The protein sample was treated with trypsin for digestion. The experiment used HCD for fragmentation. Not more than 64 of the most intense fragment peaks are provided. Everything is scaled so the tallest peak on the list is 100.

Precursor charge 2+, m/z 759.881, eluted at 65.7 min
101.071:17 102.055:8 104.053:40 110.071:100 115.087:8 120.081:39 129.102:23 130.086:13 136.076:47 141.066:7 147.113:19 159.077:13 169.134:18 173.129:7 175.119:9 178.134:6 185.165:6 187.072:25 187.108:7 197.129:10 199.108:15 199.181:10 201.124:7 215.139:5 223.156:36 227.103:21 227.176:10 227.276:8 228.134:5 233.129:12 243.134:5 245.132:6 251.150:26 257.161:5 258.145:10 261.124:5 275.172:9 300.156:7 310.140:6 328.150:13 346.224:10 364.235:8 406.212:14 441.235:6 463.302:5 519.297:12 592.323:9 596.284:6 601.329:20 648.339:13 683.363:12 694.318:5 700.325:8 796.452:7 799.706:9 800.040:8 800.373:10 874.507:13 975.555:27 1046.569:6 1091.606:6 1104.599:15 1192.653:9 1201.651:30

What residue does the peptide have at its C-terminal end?
K, lysine.

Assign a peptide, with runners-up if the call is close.
GEMPETLLEIMQK (confidence 99%)

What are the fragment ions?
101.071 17 Q immonium
102.055 8 E immonium
104.053 40 M immonium
110.071 100 n/a
115.087 8 n/a
120.081 39 n/a
129.102 23 y1-H2O
130.086 13 y1-NH3
136.076 47 n/a
141.066 7 n/a
147.113 19 y1
159.077 13 a2
169.134 18 n/a
173.129 7 n/a
175.119 9 n/a
178.134 6 n/a
185.165 6 n/a
187.072 25 b2
187.108 7 n/a
197.129 10 n/a
199.108 15 n/a
199.181 10 n/a
201.124 7 n/a
215.139 5 n/a
223.156 36 n/a
227.103 21 n/a
227.176 10 n/a
227.276 8 n/a
228.134 5 n/a
233.129 12 n/a
243.134 5 n/a
245.132 6 n/a
251.150 26 n/a
257.161 5 y2-H2O
258.145 10 y2-NH3
261.124 5 n/a
275.172 9 y2
300.156 7 n/a
310.140 6 internal PET-H2O
328.150 13 internal PET
346.224 10 n/a
364.235 8 n/a
406.212 14 y3
441.235 6 internal PETL
463.302 5 n/a
519.297 12 y4
592.323 9 y10-H2O++
596.284 6 n/a
601.329 20 y10++
648.339 13 y5
683.363 12 internal PETLLE
694.318 5 n/a
700.325 8 n/a
796.452 7 n/a
799.706 9 n/a
800.040 8 n/a
800.373 10 n/a
874.507 13 y7
975.555 27 y8
1046.569 6 n/a
1091.606 6 n/a
1104.599 15 y9
1192.653 9 n/a
1201.651 30 y10

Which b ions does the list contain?
b2.

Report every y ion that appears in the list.
y1, y2, y3, y4, y5, y7, y8, y9 and y10.

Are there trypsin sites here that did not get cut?
Missed cleavages: none.

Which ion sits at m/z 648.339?
Ion: y5. m/z: 648.339. Corresponds to the last 5 residues (EIMQK), charge 1+.